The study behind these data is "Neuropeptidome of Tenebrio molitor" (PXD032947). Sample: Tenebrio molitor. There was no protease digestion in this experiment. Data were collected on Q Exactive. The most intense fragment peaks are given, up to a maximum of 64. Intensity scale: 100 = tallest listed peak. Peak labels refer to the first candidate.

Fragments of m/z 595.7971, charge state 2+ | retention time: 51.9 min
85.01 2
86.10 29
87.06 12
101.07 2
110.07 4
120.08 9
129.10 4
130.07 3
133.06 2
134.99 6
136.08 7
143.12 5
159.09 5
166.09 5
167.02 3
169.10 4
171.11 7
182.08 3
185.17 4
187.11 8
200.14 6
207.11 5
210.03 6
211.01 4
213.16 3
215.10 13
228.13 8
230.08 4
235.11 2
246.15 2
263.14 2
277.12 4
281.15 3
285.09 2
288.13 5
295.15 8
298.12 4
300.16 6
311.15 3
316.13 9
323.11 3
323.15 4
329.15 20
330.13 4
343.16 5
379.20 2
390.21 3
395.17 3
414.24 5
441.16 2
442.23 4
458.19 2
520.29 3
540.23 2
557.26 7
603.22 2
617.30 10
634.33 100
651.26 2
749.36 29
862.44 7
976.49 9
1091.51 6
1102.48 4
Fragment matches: 86.10 [imm(L/I)] | 87.06 [imm(N)] | 120.08 [imm(F)] | 133.06 [y1] | 187.11 [a2] | 200.14 [int NL-CO] | 215.10 [b2] | 228.13 [int NL] | 230.08 [int DN] | 329.15 [b3] | 343.16 [int DNL] | 390.21 [y3] | 414.24 [a4] | 442.23 [b4] | 458.19 [int DNLD] | 540.23 [b5-NH3] | 557.26 [b5] | 617.30 [y5-NH3] | 634.33 [y5] | 749.36 [y6] | 862.44 [y7] | 976.49 [y8] | 1091.51 [y9]
Candidates, best first:
  VDNLDPFTRN	0.99
Mods: none | Chemical formula: C51H79N15O18 | Monoisotopic mass: 1189.5728 Da | Precursor mass error: +5.8 ppm | Intensity explained: 65% | Organism: Tenebrio molitor | Precursor neutral mass: 1189.580 Da